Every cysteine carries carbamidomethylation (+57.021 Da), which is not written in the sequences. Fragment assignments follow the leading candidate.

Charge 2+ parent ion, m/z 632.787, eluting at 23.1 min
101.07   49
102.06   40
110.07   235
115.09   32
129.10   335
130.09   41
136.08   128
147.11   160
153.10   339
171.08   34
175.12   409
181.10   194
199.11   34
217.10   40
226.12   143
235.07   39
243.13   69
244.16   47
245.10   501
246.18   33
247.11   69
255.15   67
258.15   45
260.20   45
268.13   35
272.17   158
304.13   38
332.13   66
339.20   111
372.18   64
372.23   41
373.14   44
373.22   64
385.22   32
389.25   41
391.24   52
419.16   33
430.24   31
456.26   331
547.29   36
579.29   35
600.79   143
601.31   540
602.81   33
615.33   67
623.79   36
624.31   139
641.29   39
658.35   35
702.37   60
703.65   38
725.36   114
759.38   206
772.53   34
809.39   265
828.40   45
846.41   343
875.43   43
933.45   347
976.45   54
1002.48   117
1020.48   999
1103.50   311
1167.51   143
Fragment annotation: 175.12 [y1+ +R]; 272.17 [y2+ +P]; 373.22 [y3+ +T]; 601.31 [y5+ +PM]; 702.37 [y6+ +T]; 759.38 [y7+ +G]; 846.41 [y8+ +S]; 933.45 [y9+ +S]; 1020.48 [y10+ +S]; 1167.51 [y11+ +M(ox)]; 245.10 [b2+ +PM(ox)]; 332.13 [b3+ +S]; 419.16 [b4+ +S]; 255.15 [y2-NH3+]; 828.40 [y8-H2O+]; 1002.48 [y10-H2O+]; 181.10 [b2-CH4SO+]; 268.13 [b3-CH4SO+]; 217.10 [a2+]; 304.13 [a3+]; 600.79 [parent-CH4SO++]; 623.79 [parent-H2O++]; 199.11 [internal TP]; 235.07 [internal M(ox)S]
Match: PM(ox)SSSGTPMTPR, probability 99%
Bonds covered: 10 of 11
Order taken from the database: P8-M9

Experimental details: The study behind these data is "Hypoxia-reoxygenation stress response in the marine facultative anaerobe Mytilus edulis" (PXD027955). Source organism: Mytilus edulis. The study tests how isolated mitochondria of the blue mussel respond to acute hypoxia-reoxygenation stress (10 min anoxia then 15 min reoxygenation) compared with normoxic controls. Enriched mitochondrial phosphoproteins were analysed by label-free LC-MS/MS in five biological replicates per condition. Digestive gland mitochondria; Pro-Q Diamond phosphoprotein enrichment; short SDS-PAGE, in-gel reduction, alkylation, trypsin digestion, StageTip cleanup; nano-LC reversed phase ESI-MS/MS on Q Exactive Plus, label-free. Protease for the digest: trypsin.